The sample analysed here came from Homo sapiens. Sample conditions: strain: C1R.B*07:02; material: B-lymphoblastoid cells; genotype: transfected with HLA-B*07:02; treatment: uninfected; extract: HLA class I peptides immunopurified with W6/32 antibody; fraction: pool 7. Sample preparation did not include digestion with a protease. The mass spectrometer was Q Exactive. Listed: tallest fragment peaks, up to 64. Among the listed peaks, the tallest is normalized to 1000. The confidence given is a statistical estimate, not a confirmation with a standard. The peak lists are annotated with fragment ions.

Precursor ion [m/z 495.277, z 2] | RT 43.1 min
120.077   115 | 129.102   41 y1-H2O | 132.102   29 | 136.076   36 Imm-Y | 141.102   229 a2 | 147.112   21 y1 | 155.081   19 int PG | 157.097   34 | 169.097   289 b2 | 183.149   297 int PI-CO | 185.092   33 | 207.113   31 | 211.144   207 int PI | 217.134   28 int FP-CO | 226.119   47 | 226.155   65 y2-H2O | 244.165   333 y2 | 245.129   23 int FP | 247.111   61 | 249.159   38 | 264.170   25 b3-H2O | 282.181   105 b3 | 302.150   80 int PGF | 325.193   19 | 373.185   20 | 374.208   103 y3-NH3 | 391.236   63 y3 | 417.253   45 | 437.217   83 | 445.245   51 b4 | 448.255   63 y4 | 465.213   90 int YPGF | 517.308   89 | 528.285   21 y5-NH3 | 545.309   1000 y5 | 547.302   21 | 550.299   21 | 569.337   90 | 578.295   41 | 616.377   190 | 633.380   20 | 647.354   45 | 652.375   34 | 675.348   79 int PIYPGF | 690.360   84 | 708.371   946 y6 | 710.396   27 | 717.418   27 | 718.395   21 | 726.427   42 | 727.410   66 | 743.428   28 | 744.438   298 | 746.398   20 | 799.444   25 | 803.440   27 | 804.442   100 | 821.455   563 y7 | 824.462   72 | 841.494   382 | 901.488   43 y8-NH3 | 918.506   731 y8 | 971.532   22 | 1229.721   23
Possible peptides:
1) APIYPGFPK [secure]
PTMs: none
Elemental formula: C50H72N10O11
Matched intensity: 70%
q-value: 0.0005
Protein: E3 ubiquitin-protein ligase RNF8 (RNF8, O76064)
Species: Homo sapiens
Measured neutral mass: 988.539 Da